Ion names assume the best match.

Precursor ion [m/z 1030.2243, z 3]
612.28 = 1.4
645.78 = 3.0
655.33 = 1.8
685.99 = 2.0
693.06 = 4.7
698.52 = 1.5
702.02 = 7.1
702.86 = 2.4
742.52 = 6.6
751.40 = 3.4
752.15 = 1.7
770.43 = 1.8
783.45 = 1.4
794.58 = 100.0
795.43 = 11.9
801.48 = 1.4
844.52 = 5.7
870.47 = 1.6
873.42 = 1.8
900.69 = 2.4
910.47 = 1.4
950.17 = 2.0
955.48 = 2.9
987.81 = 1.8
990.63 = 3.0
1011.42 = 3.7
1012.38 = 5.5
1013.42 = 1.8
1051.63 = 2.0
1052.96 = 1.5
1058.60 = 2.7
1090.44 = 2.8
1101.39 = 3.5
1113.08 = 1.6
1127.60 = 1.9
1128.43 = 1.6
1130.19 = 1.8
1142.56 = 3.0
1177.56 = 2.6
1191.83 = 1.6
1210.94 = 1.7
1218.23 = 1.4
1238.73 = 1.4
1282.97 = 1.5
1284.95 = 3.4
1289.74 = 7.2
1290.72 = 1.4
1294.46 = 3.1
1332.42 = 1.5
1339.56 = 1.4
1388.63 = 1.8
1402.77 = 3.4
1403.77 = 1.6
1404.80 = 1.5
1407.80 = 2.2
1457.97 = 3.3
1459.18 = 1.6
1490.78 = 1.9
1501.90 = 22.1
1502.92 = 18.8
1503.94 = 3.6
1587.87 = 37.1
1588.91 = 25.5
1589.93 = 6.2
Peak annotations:
1587.87: y14
794.58: y14^2
900.69: y16^2 +LV
1142.56: b12
1402.77: b14 +FL
702.02: b14^2
1501.90: b15 +V
751.40: b15^2
1457.97: b28^2
693.06: b14-H2O^2
1403.77: b14 13C
1502.92: b15 13C
1588.91: y14 13C
Best candidate: AGVAKLDDGTTLFLVPPSDFLTDVLQVTR
ID confidence: 90%
Formula: C140H226N34O44
Calculated monoisotopic mass: 3087.6492 Da
Mass error: +0.6 ppm
Cleavages seen: 5 of 28
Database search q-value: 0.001
Neutral mass: 3087.651 Da
Order not fixed by the main ion series: A1-L12, P16-T28

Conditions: Organism of origin: Arabidopsis thaliana. Digestion: trypsin. Measured on LTQ Orbitrap Velos. Expect fragment mass errors of up to 0.5 m/z.